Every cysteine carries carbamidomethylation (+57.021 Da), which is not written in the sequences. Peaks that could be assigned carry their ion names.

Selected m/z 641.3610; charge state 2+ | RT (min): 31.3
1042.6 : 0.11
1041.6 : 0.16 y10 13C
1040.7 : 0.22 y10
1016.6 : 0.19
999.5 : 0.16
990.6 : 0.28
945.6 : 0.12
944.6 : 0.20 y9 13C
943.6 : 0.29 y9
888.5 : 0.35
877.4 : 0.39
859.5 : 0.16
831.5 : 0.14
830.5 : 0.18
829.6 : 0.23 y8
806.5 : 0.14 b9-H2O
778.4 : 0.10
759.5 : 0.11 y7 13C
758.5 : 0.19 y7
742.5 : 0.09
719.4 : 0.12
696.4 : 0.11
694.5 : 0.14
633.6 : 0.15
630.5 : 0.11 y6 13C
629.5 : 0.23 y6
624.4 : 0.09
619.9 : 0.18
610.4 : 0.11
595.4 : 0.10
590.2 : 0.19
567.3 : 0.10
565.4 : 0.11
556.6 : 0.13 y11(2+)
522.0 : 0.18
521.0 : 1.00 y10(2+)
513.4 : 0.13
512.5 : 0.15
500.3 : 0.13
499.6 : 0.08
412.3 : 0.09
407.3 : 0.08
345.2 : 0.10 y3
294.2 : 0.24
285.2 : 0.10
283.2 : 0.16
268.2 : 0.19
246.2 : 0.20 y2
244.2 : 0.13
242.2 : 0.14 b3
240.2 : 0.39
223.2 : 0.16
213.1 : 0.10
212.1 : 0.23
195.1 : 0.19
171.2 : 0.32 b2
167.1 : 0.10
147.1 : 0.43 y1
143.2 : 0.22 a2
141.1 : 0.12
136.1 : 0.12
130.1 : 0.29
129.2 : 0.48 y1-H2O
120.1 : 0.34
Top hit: LGAPNAEGNIVVK
Certainty: 0.99
Share of listed intensity explained: 40%; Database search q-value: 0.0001; Protein's organism: Exaiptasia diaphana; Precursor neutral mass: 1280.707 Da

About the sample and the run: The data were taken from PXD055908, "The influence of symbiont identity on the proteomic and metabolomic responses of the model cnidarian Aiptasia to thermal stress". Source species: Exaiptasia diaphana. Sample details: material: host tissue fraction (symbionts removed). The protease used was trypsin. Instrument and fragmentation method: Orbitrap Fusion Lumos, HCD. Fragment tolerance: 0.5 m/z.